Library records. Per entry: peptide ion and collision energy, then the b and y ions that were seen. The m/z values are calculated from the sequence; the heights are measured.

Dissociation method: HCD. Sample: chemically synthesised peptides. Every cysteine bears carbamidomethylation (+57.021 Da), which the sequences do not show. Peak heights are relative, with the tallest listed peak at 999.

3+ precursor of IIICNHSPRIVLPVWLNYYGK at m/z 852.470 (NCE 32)
147.113/212 y1; 204.134/474 y2; 227.175/999 b2; 340.259/106 b3; 367.198/576 y3; 530.261/243 y4;
546.293/65 b9^2; 570.298/160 y9^2; 644.304/265 y5; 652.369/303 b11^2; 708.911/402 b12^2; 757.388/208 y6;
806.971/379 b14^2; 859.493/133 y14^2; 900.011/318 b15^2; 903.009/195 y15^2; 943.467/252 y7; 956.553/194 b16^2;
971.539/235 y16^2; 1013.575/264 b17^2; 1028.560/222 y17^2; 1108.575/464 y18^2; 1139.588/394 y9; 1165.117/540 y19^2;
1221.659/118 y20^2; 1252.672/107 y10; 1303.730/116 b11; 1416.814/186 b12

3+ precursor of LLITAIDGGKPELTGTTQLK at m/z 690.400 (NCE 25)
147.113/104 y1; 227.175/855 b2; 260.197/37 y2; 340.259/143 b3; 431.256/14 y8^2; 441.307/115 b4;
512.344/208 b5; 544.303/77 y10^2; 625.428/69 b6; 636.862/43 y12^2; 647.372/63 y6; 665.372/213 y13^2;
722.886/979 y14^2; 748.420/77 y7; 779.428/767 y15^2; 814.946/505 y16^2; 865.470/999 y17^2; 922.012/717 y18^2;
1087.599/165 y10

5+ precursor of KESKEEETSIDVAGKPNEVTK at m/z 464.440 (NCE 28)
147.113/42 y1; 248.160/70 y2; 258.145/14 b2; 315.178/24 y9^3; 344.187/26 y6^2; 345.177/23 b3;
347.229/30 y3; 348.201/42 y10^3; 408.235/37 y7^2; 430.703/19 b7^2; 436.745/313 y8^2; 472.264/999 y9^2;
473.272/131 b4; 476.271/9 y4; 481.227/44 b8^2; 521.798/292 y10^2; 524.743/354 b9^2; 579.312/310 y11^2;
581.285/91 b10^2; 590.314/17 y5; 602.314/13 b5; 638.799/553 b11^2; 687.367/498 y6; 731.357/16 b6;
815.462/13 y7; 860.400/23 b7; 872.484/39 y8; 943.521/22 y9; 961.447/16 b8; 1048.479/25 b9

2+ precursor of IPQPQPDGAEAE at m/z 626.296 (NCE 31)
148.060/999 y1; 219.098/839 y2; 339.203/78 b3; 564.314/381 b5; 688.278/74 y7; 776.394/79 b7;
833.415/225 b8; 904.452/443 b9; 1033.495/694 b10; 1104.532/194 b11